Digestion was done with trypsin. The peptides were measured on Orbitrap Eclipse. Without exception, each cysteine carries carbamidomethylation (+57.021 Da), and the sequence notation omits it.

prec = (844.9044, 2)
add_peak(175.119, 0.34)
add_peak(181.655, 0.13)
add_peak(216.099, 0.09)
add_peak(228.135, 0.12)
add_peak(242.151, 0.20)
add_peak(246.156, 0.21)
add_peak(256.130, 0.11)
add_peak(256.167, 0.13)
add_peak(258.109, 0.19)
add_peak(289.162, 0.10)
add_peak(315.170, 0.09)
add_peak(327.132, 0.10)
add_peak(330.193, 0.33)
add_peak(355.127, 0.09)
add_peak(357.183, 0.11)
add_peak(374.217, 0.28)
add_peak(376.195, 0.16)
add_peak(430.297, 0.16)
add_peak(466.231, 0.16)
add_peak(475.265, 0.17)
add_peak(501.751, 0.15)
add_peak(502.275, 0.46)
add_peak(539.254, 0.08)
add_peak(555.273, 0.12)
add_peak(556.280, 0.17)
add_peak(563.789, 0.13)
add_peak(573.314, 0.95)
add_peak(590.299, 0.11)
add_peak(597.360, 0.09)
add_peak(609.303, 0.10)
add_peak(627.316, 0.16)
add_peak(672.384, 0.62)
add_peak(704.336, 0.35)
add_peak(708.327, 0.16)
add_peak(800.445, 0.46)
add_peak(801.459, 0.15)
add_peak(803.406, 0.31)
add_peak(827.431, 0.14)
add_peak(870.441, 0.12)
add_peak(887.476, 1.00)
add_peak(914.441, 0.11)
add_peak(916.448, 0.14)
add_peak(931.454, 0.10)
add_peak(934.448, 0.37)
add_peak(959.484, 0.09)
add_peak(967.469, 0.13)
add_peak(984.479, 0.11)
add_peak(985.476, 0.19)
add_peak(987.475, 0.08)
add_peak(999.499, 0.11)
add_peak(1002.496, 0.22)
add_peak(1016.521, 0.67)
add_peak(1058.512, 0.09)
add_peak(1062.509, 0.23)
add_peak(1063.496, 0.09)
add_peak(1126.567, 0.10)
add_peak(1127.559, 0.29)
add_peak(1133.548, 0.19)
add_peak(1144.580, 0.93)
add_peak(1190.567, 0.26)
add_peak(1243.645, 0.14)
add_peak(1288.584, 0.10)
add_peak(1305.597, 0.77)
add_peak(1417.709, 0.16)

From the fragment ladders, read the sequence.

Precursor m/z = 844.9044, charge = 2+, neutral mass = 1687.794 Da.

y series from the C-terminal end, starting value H2O + H+ (19.018):
y1 175.119: +156.101 = R
y ion 289.162: +114.043 = a mass that would fit N, or G + G
y ion 376.195: +87.033 = S
y ion 475.265: +99.070 = V
y ion 590.299: +115.034 = D
y ion 704.336: +114.037 = N
y ion 803.406: +99.070 = V
y ion 934.448: +131.042 = M
y ion 1062.509: +128.061 = Q
y ion 1133.548: +71.039 = A
y ion 1190.567: +57.019 = G
y ion 1305.597: +115.030 = a mass that would fit D
The whole peptide (MH+) lies 383.20 above the last y ion, matching a gap, not read here

b ladder, read from the N-terminal end, beginning with a proton (1.007):
b ion 256.167: +255.160 = a mass that would fit R + V
b ion 556.280: +300.113 = a mass that would fit H + Y, or N + W
b ion 627.316: +71.036 = A
b ion 985.476: +358.160 = a gap, not read here

The complement of y 1305.597 lies 128.04 from b 256.167: Q

Together the steps give [255.160]Q[115.030]GAQMVNDVS[114.043]R, with each open stretch written as its mass.

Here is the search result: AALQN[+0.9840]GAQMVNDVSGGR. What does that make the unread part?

255.160: AAL, 255.158 by calculation
115.030: N[+0.9840], 115.027 by calculation
114.043: GG, 114.043 by calculation
Total: 1687.795 Da calculated, 1687.794 Da from the precursor.

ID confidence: 0.99
Marked peaks: y1 175.119; b3 256.167; y3 289.162; y4 376.195; y5 475.265; b6-NH3 539.254; b6 556.280; y6 590.299; b7-H2O 609.303; b7 627.316; y7 704.336; y14-H2O 2+ 708.327; y8 803.406; y9-H2O 916.448; y9 934.448; b10-H2O 967.469; b10 985.476; y10 1062.509; y11 1133.548; y12 1190.567; y13-NH3 1288.584; y13 1305.597